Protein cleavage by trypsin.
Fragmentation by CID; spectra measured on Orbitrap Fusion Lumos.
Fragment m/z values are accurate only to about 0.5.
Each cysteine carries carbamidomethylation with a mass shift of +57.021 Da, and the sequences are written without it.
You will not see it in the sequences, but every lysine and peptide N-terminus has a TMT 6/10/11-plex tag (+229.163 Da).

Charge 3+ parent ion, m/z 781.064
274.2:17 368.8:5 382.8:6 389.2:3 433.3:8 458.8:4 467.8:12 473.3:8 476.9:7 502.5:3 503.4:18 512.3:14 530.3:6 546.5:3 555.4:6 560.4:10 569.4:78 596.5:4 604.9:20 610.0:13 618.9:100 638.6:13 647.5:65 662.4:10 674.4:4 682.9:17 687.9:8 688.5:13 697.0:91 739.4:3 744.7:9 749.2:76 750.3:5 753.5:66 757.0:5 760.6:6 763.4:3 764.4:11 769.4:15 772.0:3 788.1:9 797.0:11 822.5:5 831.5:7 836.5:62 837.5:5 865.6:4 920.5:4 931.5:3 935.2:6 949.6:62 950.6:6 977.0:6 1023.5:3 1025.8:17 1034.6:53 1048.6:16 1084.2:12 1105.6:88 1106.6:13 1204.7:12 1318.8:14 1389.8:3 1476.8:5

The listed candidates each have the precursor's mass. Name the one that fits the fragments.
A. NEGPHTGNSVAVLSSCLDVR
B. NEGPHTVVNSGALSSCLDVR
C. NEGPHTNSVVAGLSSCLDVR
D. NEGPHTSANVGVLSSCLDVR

Pick D, NEGPHTSANVGVLSSCLDVR.

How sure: confident
Peak assignments:
274.2 y2+ +VR
389.2 y3+ +D
662.4 y5+ +CL
836.5 y7+ +SS
949.6 y8+ +L
1048.6 y9+ +V
1105.6 y10+ +G
1204.7 y11+ +V
1318.8 y12+ +N
1389.8 y13+ +A
1476.8 y14+ +S
604.9 y17+++ +PHT
935.2 y18++ +G
473.3 b2+ +NE
530.3 b3+ +G
764.4 b5+ +PH
382.8 b5++
865.6 b6+ +T
433.3 b6++
476.9 b7++ +S
1023.5 b8+ +A
569.4 b9++ +N
618.9 b10++ +V
647.5 b11++ +G
697.0 b12++ +V
753.5 b13++ +L
797.0 b14++ +S
920.5 b16++ +SC
977.0 b17++ +L
1034.6 b18++ +D
1084.2 b19++ +V
931.5 y8-H2O+
467.8 b7-H2O++
610.0 b10-H2O++
638.6 b11-H2O++
687.9 b12-H2O++
744.7 b13-H2O++
788.1 b14-H2O++
831.5 b15-H2O++
1025.8 b18-H2O++
512.3 b3-H2O+ or b8++
950.6 y8+ M+1
1106.6 y10+ M+1